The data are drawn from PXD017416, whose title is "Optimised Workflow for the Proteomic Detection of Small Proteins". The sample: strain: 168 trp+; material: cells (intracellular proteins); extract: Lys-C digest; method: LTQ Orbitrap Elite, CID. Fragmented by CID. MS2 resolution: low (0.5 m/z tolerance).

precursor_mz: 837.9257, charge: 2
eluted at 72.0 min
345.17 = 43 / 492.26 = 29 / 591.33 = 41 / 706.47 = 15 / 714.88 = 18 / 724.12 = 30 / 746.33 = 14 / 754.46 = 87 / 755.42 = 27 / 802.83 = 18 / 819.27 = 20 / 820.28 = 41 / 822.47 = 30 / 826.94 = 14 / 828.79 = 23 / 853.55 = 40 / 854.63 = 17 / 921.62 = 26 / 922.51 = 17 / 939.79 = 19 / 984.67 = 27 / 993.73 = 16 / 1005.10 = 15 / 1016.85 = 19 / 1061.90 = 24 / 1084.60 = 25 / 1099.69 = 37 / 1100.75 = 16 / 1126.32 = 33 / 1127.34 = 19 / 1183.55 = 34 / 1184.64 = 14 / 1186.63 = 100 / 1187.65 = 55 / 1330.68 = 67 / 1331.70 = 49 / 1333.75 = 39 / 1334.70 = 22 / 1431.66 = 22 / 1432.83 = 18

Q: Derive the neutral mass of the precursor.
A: Evaluating 2 × (m/z − 1.00728) gives 1673.837 Da.

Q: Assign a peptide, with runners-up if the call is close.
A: IDLFSDMVYVFTPK (very high)

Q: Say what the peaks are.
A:
- y3, 345.17
- y4, 492.26
- y5, 591.33
- y12-H2O++, 714.88
- y12++, 724.12
- y6, 754.46
- y6 M+1, 755.42
- b7, 822.47
- precursor-H2O++, 828.79
- y7, 853.55
- y7 M+1, 854.63
- b8, 921.62
- b8 M+1, 922.51
- y8, 984.67
- b9, 1084.60
- y9, 1099.69
- y9 M+1, 1100.75
- b10, 1183.55
- b10 M+1, 1184.64
- y10, 1186.63
- y10 M+1, 1187.65
- b11, 1330.68
- b11 M+1, 1331.70
- y11, 1333.75
- y11 M+1, 1334.70
- b12, 1431.66
- b12 M+1, 1432.83

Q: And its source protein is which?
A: GTP pyrophosphokinase (relA, O54408), residues 387 to 400.

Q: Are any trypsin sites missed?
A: Count: 0.